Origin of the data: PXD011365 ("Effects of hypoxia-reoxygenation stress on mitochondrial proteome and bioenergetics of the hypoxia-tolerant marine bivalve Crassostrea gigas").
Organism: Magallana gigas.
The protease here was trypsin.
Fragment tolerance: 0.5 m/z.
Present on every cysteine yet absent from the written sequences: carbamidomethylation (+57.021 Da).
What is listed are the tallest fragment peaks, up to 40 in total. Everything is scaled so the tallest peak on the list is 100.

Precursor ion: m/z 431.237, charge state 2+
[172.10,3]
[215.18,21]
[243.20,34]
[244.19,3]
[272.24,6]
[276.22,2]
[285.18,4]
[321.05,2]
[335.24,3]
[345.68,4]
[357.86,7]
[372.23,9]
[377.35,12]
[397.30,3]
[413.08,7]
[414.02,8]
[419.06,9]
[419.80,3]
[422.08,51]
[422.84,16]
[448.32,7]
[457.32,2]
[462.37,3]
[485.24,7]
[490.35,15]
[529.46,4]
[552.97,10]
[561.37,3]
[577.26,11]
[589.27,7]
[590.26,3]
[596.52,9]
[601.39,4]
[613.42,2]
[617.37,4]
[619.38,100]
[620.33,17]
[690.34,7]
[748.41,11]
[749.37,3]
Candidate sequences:
1) IEELTTR (0.98)
Calculated mass: 860.4603 Da
Matched intensity: 66%
Backbone bonds with an ion: 5 of 6
Measured neutral mass: 860.459 Da
Ions assigned:
276.22	y2
377.35	y3
490.35	y4
619.38	y5
748.41	y6
243.20	b2
372.23	b3
485.24	b4
601.39	y5-18
215.18	a2
457.32	a4
422.08	p-18^2+
620.33	y5 13C
749.37	y6 13C